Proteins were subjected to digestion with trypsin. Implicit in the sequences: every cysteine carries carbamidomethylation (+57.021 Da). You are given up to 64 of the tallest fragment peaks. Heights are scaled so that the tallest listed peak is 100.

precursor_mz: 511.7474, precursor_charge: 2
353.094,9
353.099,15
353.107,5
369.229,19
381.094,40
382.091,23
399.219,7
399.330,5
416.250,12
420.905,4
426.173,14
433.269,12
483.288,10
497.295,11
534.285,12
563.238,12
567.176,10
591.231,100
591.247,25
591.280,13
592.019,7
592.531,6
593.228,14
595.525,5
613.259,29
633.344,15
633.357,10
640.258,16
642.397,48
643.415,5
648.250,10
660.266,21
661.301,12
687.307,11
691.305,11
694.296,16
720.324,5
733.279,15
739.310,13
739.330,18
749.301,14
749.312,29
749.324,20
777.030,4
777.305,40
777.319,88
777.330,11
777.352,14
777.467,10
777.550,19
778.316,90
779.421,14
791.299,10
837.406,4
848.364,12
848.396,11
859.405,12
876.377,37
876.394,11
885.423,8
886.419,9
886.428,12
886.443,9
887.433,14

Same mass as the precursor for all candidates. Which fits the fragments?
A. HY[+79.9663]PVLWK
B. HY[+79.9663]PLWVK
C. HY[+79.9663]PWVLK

B, which is HY[+79.9663]PLWVK. Matched ions (b and y): 4 for A, 6 for B and 4 for C.

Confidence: 98%
Labelled peaks: b4 (591.231) | y5 (642.397) | b2 (381.094) | b5 (777.305) | b6 (876.377) | a5 (749.312) | a2 (353.099) | a4 (563.238) | y6 M+1 (886.419) | y6 (885.423)